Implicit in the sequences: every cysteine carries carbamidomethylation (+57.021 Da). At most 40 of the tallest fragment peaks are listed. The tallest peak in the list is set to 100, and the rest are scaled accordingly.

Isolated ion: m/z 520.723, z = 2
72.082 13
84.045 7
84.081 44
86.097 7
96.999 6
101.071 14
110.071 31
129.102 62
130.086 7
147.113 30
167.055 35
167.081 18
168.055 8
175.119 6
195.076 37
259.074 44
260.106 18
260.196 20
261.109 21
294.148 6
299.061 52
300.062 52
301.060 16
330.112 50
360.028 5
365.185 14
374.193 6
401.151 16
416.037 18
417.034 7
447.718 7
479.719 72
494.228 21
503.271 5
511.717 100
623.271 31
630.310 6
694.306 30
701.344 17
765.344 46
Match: QM(ox)AAEEAM(ox)K (confidence 99%)
Mods: oxidation on M2 and oxidation on M8
Chemical formula: C40H69N11O17S2
Monoisotopic mass: 1039.4314 Da
Matched intensity: 54%
Protein match: Double-stranded RNA-specific adenosine deaminase (ADAR, P55265)
Protein positions: 670-678
Stretches of unproven order: Q1-M2
Identified fragments:
147.113  y1
294.148  y2
365.185  y3
494.228  y4
623.271  y5
694.306  y6
765.344  y7
129.102  y1-18
130.086  y1-17
630.310  y6-64
701.344  y7-64
259.074  b2-17
330.112  b3-17
401.151  b4-17
101.071  a1
511.717  prec-18^2
84.045  imm. E-18
84.081  imm. K-17

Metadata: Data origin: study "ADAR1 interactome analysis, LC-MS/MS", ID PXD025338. The biological source of the sample is Homo sapiens. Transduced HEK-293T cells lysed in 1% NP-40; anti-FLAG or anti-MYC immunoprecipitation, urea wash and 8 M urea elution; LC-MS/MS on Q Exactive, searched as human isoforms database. Protein digestion was performed with trypsin. Measured on Q Exactive (HCD).